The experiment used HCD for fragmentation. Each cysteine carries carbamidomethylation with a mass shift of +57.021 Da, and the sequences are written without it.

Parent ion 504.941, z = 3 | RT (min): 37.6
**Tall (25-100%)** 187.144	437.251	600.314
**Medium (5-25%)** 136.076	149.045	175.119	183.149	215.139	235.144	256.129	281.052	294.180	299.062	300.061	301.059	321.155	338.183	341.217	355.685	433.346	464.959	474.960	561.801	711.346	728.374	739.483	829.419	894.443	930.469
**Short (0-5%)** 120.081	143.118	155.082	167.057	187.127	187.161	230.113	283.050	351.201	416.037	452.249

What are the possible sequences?
TLTGPLTTQYVYR (confidence 0.99)

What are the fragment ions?
187.144 -> a2 | 600.314 -> y4 | 437.251 -> y3 | 338.183 -> y2 | 175.119 -> y1 | 136.076 -> Y immonium | 728.374 -> y5 | 215.139 -> b2 | 829.419 -> y6 | 711.346 -> y5-NH3 | 256.129 -> int. TGP | 561.801 -> y9-H2O 2+ | 930.469 -> y7 | 321.155 -> y2-NH3 | 452.249 -> b5-H2O | 155.082 -> int. GP | 230.113 -> int. TQ

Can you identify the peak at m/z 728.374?
What appears at m/z 728.374 is y5, namely the last 5 residues (QYVYR), charge 1+.

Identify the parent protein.
Lysosomal proton-coupled steroid conjugate and bile acid symporter SLC46A3 (SLC46A3, Q7Z3Q1), residues 18 to 30.

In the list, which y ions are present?
y1, y2, y3, y4, y5, y6 and y7.

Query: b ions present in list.
b2.